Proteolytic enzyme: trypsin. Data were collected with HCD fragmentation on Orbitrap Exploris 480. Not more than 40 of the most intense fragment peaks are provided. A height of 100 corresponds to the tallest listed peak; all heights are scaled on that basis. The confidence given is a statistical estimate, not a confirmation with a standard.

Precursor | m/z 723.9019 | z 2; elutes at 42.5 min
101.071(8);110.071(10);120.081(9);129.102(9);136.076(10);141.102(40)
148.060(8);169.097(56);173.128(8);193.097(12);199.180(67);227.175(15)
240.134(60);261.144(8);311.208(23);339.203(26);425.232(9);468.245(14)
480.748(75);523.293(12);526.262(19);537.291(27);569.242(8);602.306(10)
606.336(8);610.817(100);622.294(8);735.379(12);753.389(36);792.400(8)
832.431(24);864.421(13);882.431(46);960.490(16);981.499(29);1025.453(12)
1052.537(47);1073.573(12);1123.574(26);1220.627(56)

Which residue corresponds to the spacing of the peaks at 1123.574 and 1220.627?
The observed gap, 97.053, agrees with the residue mass of proline (P), 97.053.

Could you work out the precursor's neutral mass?
Neutral mass: 1445.789 Da; formula: (m/z − 1.00728) × 2.

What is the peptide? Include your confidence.
LIPAAVEGGLHQIE, probability 0.99

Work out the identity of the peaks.
- 148.060: y1
- 261.144: y2
- 526.262: y4
- 753.389: y7
- 882.431: y8
- 981.499: y9
- 1052.537: y10
- 1123.574: y11
- 1220.627: y12
- 610.817: y12^2
- 227.175: b2
- 735.379: y7-18
- 864.421: y8-18
- 602.306: y12-17^2
- 199.180: a2
- 141.102: internal-PA-28
- 169.097: internal-PA
- 240.134: internal-PAA
- 339.203: internal-PAAV
- 468.245: internal-PAAVE
- 101.071: imm. Q
- 110.071: imm. H

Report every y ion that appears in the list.
y1, y2, y4, y7, y8, y9, y10, y11 and y12.

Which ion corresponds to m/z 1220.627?
The m/z 1220.627 peak is y12, meaning the last 12 residues (PAAVEGGLHQIE), charge 1+.